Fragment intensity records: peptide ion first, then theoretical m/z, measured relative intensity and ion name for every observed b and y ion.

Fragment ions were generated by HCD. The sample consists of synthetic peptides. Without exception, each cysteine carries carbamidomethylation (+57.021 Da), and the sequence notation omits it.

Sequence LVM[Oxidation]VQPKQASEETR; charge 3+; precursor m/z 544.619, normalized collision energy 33
[175.119]=47 = y1
[213.160]=28 = b2
[276.167]=18 = y2
[360.195]=17 = b3
[405.209]=4 = y3
[474.741]=7 = y8++
[523.267]=53 = y9++
[534.252]=19 = y4
[587.297]=13 = y10++
[621.284]=13 = y5
[636.831]=17 = y11++
[678.845]=22 = b12++
[692.321]=28 = y6
[710.348]=100 = y12++
[759.883]=30 = y13++
[820.380]=13 = y7
[1045.527]=26 = y9

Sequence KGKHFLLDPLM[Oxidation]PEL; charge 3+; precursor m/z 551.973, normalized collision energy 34
[132.102]=20 = y1
[186.124]=1 = b2
[261.145]=6 = y2
[299.677]=1 = b5++
[314.219]=5 = b3
[356.219]=6 = b6++
[358.197]=100 = y3
[412.761]=5 = b7++
[451.278]=4 = b4
[470.274]=44 = b8++
[505.233]=3 = y4
[518.801]=57 = b9++
[575.343]=95 = b10++
[598.346]=5 = b5
[648.860]=47 = b11++
[711.430]=8 = b6
[761.908]=2 = b13++
[763.408]=1 = y13++
[824.514]=9 = b7
[939.541]=25 = b8
[1036.594]=3 = b9
[1149.678]=7 = b10
[1296.713]=1 = b11

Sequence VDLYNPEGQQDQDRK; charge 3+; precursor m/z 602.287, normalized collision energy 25
[147.113]=1 = y1
[152.111]=1 = y2++
[215.103]=30 = b2
[273.653]=1 = y4++
[303.214]=5 = y2
[328.187]=19 = b3
[331.167]=1 = y5++
[395.196]=1 = y6++
[418.241]=1 = y3
[487.736]=4 = y8++
[491.250]=3 = b4
[546.299]=3 = y4
[552.257]=3 = y9++
[600.784]=100 = y10++
[605.293]=4 = b5
[657.805]=78 = y11++
[661.326]=1 = y5
[702.346]=1 = b6
[739.337]=75 = y12++
[789.385]=1 = y6
[795.879]=71 = y13++
[829.874]=1 = b14++
[831.388]=1 = b7
[853.392]=53 = y14++
[974.465]=3 = y8
[1016.468]=1 = b9
[1200.560]=3 = y10
[1314.603]=1 = y11

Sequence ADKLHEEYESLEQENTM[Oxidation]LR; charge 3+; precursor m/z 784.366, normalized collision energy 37
[175.119]=82 = y1
[187.071]=17 = b2
[288.203]=58 = y2
[315.166]=12 = b3
[347.680]=8 = b6++
[412.201]=25 = b7++
[428.250]=35 = b4
[435.238]=30 = y3
[454.219]=8 = y7++
[493.733]=27 = b8++
[536.286]=55 = y4
[558.254]=29 = b9++
[565.309]=55 = b5
[601.770]=38 = b10++
[650.329]=100 = y5
[658.312]=9 = b11++
[694.352]=47 = b6
[722.833]=4 = b12++
[779.372]=91 = y6
[823.394]=65 = b7
[907.430]=88 = y7
[986.458]=36 = b8
[1036.473]=53 = y8
[1115.500]=39 = b9
[1140.526]=4 = y18++
[1149.557]=7 = y9
[1202.532]=48 = b10
[1236.589]=8 = y10
[1315.616]=15 = b11
[1444.659]=13 = b12

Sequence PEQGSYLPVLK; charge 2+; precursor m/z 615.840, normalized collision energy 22
[147.113]=27 = y1
[227.103]=100 = b2
[260.197]=23 = y2
[355.161]=60 = b3
[412.183]=9 = b4
[456.318]=47 = y4
[499.215]=7 = b5
[502.792]=18 = y9++
[567.314]=8 = y10++
[569.402]=13 = y5
[732.465]=13 = y6
[775.362]=26 = b7
[819.497]=9 = y7
[876.519]=59 = y8
[971.483]=15 = b9
[1004.578]=66 = y9
[1084.567]=8 = b10
[1133.620]=16 = y10

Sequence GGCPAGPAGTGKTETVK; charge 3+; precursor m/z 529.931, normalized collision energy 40
[115.050]=36 = b2
[147.113]=59 = y1
[275.081]=66 = b3
[347.229]=15 = y3
[544.801]=57 = y11++
[573.312]=100 = y12++
[577.319]=17 = y5
[608.830]=56 = y13++
[657.357]=51 = y14++
[762.436]=18 = y7
[863.483]=14 = y8
[920.505]=35 = y9
[991.542]=29 = y10
[1088.595]=18 = y11
[1145.616]=22 = y12
[1216.653]=15 = y13

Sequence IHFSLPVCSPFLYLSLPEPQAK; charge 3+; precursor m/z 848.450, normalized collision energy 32
[147.113]=30 = y1
[251.150]=19 = b2
[335.182]=8 = y6++
[348.197]=9 = b6++
[398.219]=6 = b3
[443.261]=76 = y4
[521.263]=9 = b9++
[598.335]=20 = b5
[643.324]=11 = b11++
[669.357]=100 = y6
[699.866]=12 = b12++
[781.397]=17 = b13++
[782.441]=25 = y7
[869.473]=46 = y8
[881.455]=9 = b15++
[954.487]=12 = b8
[982.557]=19 = y9
[1041.519]=16 = b9
[1145.620]=14 = y10

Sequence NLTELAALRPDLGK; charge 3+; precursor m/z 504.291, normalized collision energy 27
[147.113]=11 = y1
[159.113]=2 = y3++
[204.134]=4 = y2
[228.134]=14 = b2
[317.218]=12 = y3
[435.264]=6 = y8++
[470.782]=9 = y9++
[527.324]=18 = y10++
[529.298]=3 = y5
[591.846]=20 = y11++
[642.370]=100 = y12++
[685.399]=18 = y6
[698.912]=6 = y13++
[798.483]=4 = y7
[940.557]=5 = y9

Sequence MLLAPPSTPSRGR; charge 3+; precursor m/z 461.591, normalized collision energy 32
[175.119]=7 = y1
[245.132]=22 = b2
[358.216]=7 = b3
[380.707]=3 = y7++
[429.233]=24 = y8++
[477.759]=100 = y9++
[513.278]=39 = y10++
[569.820]=41 = y11++
[572.326]=2 = y5
[623.359]=1 = b6
[626.362]=12 = y12++
[673.374]=1 = y6
[760.406]=2 = y7
[857.459]=9 = y8
[954.512]=1 = y9